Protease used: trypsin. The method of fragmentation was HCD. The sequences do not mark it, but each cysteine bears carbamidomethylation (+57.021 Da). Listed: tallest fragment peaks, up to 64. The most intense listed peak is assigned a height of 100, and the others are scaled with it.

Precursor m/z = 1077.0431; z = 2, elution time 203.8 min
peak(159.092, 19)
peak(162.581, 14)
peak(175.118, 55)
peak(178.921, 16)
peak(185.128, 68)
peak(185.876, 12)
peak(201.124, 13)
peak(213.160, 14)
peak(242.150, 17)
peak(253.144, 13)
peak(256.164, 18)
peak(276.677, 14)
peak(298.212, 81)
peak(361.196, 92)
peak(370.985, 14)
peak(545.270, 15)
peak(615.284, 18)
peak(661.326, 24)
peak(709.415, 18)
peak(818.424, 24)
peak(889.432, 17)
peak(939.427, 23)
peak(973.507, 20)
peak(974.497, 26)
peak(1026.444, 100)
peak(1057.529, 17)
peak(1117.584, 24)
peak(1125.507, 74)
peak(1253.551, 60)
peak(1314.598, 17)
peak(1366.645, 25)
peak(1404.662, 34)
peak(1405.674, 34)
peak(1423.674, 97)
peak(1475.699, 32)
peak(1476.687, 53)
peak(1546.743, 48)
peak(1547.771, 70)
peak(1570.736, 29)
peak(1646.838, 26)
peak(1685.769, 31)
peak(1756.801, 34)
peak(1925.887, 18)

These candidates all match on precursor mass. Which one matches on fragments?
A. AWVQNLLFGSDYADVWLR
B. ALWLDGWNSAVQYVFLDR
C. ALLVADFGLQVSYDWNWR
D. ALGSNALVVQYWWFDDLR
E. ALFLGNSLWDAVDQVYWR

C (ALLVADFGLQVSYDWNWR).

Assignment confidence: almost certain, 99%
Fragment annotation: y7 at 1026.444 | y11 at 1423.674 | y2 at 361.196 | b3 at 298.212 | y8 at 1125.507 | b2 at 185.128 | y9 at 1253.551 | y1 at 175.118 | y11-H2O at 1405.674 | y14 at 1756.801 | y13 at 1685.769 | y12 at 1570.736 | y10 at 1366.645 | y4 at 661.326 | immonium W at 159.092 | LQ internal at 242.150 | LV internal at 213.160